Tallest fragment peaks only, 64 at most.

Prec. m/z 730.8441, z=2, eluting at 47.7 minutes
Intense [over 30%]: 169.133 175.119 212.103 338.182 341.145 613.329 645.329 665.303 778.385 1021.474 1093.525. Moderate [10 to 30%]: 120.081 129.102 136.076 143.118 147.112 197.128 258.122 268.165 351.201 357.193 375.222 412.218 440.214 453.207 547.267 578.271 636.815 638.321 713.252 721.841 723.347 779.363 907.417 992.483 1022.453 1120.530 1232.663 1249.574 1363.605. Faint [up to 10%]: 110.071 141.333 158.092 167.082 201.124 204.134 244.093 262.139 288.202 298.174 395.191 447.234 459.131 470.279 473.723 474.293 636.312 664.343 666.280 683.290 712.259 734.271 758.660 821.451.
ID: PNEVNEISMANSR [0.99]
PTMs: none
Formula: C58H97N19O23S
Calculated monoisotopic mass: 1459.6725 Da
Mass error: +0.8 ppm
Explained intensity: 35%
Bond coverage: 10 of 12
Protein match: Ribosomal protein L19 (AXG93_1062s1260, A0A176W4P0)
Protein positions: 26-38
Measured neutral mass: 1459.674 Da
Specificity: one end was not made by the enzyme
Ions assigned:
* 158.09 = y1-NH3+
* 175.12 = y1+
* 212.10 = b2+
* 341.15 = b3+
* 412.22 = a4+
* 440.21 = b4+
* 447.23 = y4+
* 578.27 = y5+
* 665.30 = y6+
* 666.28 = b6-NH3+
* 683.29 = b6+
* 721.84 = precursor-H2O++
* 778.39 = y7+
* 779.36 = b7-NH3+
* 907.42 = y8+
* 1021.47 = y9+
* 1120.53 = y10+
* 1249.57 = y11+
* 1363.61 = y12+

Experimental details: Taxonomy: Marchantia polymorpha. Recorded for this sample: run type: fraction series; material: thallus with rhizoids; pooled conditions: Tak-1, Tak-2, Mpfer-1, Mpmri-1; extract: strong cation exchange fractionation; fraction: SCX fraction 7. Proteins were digested with trypsin. Recorded with HCD fragmentation (instrument: Q Exactive Plus).